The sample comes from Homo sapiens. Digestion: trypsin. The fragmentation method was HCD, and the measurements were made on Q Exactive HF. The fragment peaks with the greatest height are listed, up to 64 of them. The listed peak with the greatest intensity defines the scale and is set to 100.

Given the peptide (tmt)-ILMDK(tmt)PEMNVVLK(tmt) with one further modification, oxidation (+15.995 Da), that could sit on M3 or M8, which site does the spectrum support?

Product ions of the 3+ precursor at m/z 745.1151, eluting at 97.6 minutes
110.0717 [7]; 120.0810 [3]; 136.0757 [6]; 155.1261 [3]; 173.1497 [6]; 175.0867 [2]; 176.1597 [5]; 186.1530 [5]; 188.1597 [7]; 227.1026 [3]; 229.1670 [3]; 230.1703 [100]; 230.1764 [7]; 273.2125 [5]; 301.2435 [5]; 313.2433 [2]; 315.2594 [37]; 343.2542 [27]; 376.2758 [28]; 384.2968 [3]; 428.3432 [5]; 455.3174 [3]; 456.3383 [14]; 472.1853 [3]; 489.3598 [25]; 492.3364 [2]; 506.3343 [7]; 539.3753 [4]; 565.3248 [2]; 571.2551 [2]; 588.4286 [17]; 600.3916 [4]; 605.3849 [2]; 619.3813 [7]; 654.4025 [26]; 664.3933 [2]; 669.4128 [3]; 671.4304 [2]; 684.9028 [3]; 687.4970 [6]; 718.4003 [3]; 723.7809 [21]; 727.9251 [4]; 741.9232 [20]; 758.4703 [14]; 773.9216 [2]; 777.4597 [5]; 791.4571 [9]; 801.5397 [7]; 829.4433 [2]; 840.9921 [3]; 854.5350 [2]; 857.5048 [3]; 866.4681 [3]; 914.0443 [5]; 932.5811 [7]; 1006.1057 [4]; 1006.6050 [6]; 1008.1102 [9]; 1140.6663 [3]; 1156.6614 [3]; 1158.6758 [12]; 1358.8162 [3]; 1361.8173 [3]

Modification site M3, peptide (tmt)-ILM(ox)DK(tmt)PEMNVVLK(tmt). It is M3, and not M8, that fits y9++ at 758.4703, y6 at 932.5811 and y8 at 1158.6758.

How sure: near certain, 99%
Matched peaks:
230.1703	whole tag
315.2594	a1
343.2542	b1
376.2758	y1
428.3432	a2
456.3383	b2
472.1853	int. PEMN
489.3598	y2
539.3753	b3-CH4SO
571.2551	int. PEMNV
588.4286	y3
654.4025	b4-CH4SO
687.4970	y4
718.4003	b4
723.7809	precursor-CH4SO+++
758.4703	y9++
773.9216	b9++
801.5397	y5
932.5811	y6
1140.6663	y8-H2O
1158.6758	y8